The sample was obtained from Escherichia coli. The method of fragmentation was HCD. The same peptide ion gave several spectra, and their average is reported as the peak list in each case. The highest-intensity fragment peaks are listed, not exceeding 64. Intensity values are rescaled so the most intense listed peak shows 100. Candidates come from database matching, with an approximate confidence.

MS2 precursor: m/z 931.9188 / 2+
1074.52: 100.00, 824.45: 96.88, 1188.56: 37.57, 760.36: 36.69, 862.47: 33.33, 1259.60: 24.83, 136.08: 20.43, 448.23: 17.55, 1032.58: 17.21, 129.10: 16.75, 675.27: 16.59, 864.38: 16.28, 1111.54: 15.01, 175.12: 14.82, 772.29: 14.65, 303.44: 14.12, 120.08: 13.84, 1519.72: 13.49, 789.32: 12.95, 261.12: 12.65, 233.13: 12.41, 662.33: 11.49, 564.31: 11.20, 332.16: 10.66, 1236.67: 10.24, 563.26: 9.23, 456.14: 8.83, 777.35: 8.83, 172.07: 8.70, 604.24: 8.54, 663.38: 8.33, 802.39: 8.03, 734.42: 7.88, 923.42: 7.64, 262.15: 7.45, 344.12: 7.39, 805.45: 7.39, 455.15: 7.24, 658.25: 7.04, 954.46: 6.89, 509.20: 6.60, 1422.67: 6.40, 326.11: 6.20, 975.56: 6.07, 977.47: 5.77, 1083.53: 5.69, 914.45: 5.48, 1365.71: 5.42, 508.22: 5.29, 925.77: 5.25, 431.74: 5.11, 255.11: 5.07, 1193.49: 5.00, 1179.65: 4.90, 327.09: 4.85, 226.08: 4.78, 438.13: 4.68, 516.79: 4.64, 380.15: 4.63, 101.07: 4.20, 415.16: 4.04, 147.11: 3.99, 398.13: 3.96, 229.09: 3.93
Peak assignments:
- imm. Y, 136.08
- b2, 172.07
- y1, 175.12
- b3, 229.09
- internal PY-CO, 233.13
- internal PY, 261.12
- y2, 262.15
- b4-H2O, 326.11
- b4-NH3, 327.09
- internal PYA, 332.16
- b4, 344.12
- y3, 448.23
- y4, 563.26
- b6, 604.24
- b7-NH3, 658.25
- y5, 662.33
- b7, 675.27
- y13^2, 760.36
- b8-NH3, 772.29
- y6, 777.35
- b8, 789.32
- y7, 864.38
- y8, 977.47
- y9, 1074.52
- y10, 1188.56
- y11, 1259.60
- y12, 1422.67
- y13, 1519.72
Matches:
1) GNGDPYANPLSDVDWSR (confidence 99%)
PTMs: none
Chemical formula: C80H115N23O29
Intensity explained: 54%